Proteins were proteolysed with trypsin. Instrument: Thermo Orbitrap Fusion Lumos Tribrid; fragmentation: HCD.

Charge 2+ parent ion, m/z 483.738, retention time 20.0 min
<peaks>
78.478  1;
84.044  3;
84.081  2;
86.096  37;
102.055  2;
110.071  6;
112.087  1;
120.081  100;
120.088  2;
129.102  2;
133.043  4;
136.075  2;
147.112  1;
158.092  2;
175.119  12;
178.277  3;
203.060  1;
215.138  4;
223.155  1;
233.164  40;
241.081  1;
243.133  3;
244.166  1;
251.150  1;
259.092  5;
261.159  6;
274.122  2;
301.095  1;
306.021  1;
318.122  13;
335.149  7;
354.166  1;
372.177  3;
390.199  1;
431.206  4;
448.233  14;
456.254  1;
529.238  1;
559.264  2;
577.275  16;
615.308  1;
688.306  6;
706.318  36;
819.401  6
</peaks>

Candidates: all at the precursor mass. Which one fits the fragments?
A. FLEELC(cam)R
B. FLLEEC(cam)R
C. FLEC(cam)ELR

A = FLEELC(cam)R. Matched b and y ion counts: 8 for A, 5 for B and 6 for C.

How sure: almost certain, 99%
Identified fragments:
* 84.044 = E-H2O immonium
* 86.096 = L/I immonium
* 102.055 = E immonium
* 112.087 = R-NH3 immonium
* 120.081 = F immonium
* 133.043 = C(cam) immonium
* 158.092 = y1-NH3+
* 175.119 = y1+
* 215.138 = internal LE-CO
* 233.164 = a2+
* 241.081 = internal EE-H2O
* 243.133 = internal LE
* 259.092 = internal EE
* 261.159 = b2+
* 274.122 = internal LC(cam)
* 318.122 = y2-NH3+
* 335.149 = y2+
* 354.166 = internal LEE-H2O
* 372.177 = internal LEE
* 390.199 = b3+
* 431.206 = y3-NH3+
* 448.233 = y3+
* 559.264 = y4-H2O+
* 577.275 = y4+
* 688.306 = y5-H2O+
* 706.318 = y5+
* 819.401 = y6+